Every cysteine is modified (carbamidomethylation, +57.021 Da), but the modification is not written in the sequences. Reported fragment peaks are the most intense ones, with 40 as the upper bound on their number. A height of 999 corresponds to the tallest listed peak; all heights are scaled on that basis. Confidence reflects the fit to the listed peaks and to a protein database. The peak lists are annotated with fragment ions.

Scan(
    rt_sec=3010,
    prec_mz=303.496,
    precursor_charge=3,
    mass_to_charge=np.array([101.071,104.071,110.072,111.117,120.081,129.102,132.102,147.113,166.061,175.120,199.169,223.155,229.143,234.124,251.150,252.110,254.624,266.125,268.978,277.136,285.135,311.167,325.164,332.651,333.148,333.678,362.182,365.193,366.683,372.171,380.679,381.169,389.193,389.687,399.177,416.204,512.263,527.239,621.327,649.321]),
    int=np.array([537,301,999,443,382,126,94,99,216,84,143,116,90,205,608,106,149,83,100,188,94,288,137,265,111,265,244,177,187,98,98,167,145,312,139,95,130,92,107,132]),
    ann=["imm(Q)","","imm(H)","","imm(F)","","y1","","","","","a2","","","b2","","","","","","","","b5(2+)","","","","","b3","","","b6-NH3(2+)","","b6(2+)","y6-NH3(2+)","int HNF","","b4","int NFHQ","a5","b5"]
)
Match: LHNFHQL (prob. 0.95)
Molecular formula: C42H61N13O10; Theoretical neutral mass: 907.4664 Da; Observed mass: 907.466 Da; Peptide ends: one end was not made by the enzyme; Order not shown by the fragments: L1-H2

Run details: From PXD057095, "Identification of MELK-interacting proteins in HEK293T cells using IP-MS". The sample was prepared from Homo sapiens. Recorded for this sample: strain: HEK293T; material: cell lysate; extract: anti-FLAG immunoprecipitate, 3×FLAG peptide eluate; time: 48 h after transfection. The protease here was trypsin. These are HCD spectra acquired on Q Exactive HF.